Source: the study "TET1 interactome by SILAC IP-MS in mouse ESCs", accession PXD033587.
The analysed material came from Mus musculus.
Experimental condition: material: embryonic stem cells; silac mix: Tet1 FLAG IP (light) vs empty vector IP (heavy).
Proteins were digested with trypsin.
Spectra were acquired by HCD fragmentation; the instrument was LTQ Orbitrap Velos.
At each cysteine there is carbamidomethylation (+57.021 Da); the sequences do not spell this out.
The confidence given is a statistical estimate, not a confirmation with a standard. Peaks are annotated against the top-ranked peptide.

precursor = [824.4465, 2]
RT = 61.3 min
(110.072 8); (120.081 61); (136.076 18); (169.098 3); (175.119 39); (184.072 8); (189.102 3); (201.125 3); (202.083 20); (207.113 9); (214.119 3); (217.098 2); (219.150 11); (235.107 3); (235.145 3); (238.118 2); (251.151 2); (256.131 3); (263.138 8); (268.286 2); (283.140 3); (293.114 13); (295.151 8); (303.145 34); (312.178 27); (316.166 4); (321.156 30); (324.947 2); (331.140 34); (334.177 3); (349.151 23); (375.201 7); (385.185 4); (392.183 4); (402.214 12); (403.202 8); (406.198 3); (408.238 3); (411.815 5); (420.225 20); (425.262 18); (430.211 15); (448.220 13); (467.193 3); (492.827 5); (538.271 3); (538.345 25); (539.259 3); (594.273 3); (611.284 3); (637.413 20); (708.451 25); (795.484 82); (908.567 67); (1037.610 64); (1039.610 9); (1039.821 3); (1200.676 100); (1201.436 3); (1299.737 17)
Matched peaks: 1200.676 = y10 | 795.484 = y7 | 908.567 = y8 | 1037.610 = y9 | 120.081 = imm(F) | 175.119 = y1 | 331.140 = b4-H2O | 321.156 = a4 | 312.178 = y2 | 708.451 = y6 | 538.345 = y4 | 349.151 = b4 | 420.225 = a5 | 202.083 = b3 | 637.413 = y5 | 425.262 = y3 | 136.076 = imm(Y) | 1299.737 = y11 | 430.211 = b5-H2O | 293.114 = internal YE | 448.220 = b5 | 207.113 = internal SF-CO | 263.138 = internal VY | 295.151 = y2-NH3 | 184.072 = b3-H2O | 110.072 = imm(H) | 392.183 = internal VYE | 316.166 = internal SFV-H2O | 408.238 = y3-NH3 | 235.107 = internal SF | 235.145 = internal VY-CO | 611.284 = b6 | 334.177 = internal SFV | 406.198 = internal YEL | 201.125 = internal LS | 251.151 = internal IH | 217.098 = internal SF-H2O
Peptide: GGSFVYELSAVLIHR, probability 99%
Modifications: none | Molecular formula: C76H118N20O21 | Calculated monoisotopic mass: 1646.8780 Da | Precursor error: +0.2 ppm | Share of listed intensity explained: 85% | Source protein: Ubiquitin carboxyl-terminal hydrolase 48 (Usp48, Q3V0C5) | Location: 331-345 | Observed mass: 1646.878 Da